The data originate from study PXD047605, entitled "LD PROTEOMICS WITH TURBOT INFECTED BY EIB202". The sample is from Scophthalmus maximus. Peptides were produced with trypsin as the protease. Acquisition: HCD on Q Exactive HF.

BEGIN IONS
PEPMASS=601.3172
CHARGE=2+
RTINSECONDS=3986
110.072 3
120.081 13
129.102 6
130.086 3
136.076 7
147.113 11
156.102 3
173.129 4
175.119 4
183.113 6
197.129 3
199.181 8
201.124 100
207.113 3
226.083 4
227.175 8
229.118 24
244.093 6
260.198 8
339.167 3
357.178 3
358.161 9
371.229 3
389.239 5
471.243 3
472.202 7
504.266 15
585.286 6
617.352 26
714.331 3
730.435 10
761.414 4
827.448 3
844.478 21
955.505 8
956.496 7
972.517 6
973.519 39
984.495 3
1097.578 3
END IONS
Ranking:
- DIENIIDELK, 99%
Mods: none | Elemental formula: C52H88N12O20 | Calculated monoisotopic mass: 1200.6238 Da | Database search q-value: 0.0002 | Precursor neutral mass: 1200.620 Da
What each peak is: y1 147.11, y2 260.20, y3 389.24, y4 504.27, y5 617.35, y6 730.44, y7 844.48, y8 973.52, b2 229.12, b3 358.16, b4 472.20, b5 585.29, y1-H2O 129.10, y1-NH3 130.09, y3-H2O 371.23, y7-NH3 827.45, y8-H2O 955.51, y8-NH3 956.50, a2 201.12, II-CO internal 199.18, EN-H2O internal 226.08, II internal 227.18, EN internal 244.09, IEN-H2O internal 339.17, IEN internal 357.18, IIDE internal 471.24